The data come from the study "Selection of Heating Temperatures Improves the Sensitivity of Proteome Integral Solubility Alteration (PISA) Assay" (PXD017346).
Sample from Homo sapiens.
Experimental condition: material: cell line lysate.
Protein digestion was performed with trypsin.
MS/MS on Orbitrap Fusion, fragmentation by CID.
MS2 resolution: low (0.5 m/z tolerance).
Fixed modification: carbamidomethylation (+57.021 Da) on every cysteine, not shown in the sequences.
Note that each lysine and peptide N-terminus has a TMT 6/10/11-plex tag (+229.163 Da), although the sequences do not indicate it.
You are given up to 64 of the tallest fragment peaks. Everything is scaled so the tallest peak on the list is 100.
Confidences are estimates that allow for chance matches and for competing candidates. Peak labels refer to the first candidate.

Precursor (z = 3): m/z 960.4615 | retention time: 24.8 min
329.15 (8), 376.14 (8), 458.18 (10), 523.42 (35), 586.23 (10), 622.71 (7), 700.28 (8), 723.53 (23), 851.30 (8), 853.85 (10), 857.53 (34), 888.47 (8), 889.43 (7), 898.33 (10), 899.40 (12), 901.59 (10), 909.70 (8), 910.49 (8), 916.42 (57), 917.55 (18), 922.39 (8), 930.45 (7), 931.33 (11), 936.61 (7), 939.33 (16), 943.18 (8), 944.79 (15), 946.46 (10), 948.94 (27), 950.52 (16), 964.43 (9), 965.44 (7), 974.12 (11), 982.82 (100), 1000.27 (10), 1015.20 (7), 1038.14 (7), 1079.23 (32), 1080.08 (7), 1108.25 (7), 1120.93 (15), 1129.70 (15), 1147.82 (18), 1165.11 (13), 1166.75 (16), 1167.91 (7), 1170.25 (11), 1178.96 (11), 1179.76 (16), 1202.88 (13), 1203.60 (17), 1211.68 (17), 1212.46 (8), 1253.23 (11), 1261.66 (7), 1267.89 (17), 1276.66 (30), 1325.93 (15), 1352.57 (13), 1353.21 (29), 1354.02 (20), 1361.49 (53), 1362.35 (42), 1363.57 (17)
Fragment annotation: 523.42: y2+ +FK, 723.53: y4+ +TV, 1166.75: y8+, 853.85: y14++, 982.82: y16++ +PC, 1147.82: y19++ +NSE, 1211.68: y20++ +Q, 329.15: b1+ +V, 916.42: b6+, 857.53: b14++, 1015.20: b17++ +SDL, 1079.23: b18++ +Q, 1129.70: b19++ +T, 1178.96: b20++ +V, 1038.14: y17-H2O++, 899.40: b6-NH3+, 1170.25: b20-H2O++, 888.47: a6+, 917.55: b6+ isotope, 1167.91: y8+ isotope
Top hit: VEQNSEPCAGSSSESDLQTVFK, carrying a sodium ion in place of a proton (+21.982 Da) at an undetermined site
Confidence in the match: 0.90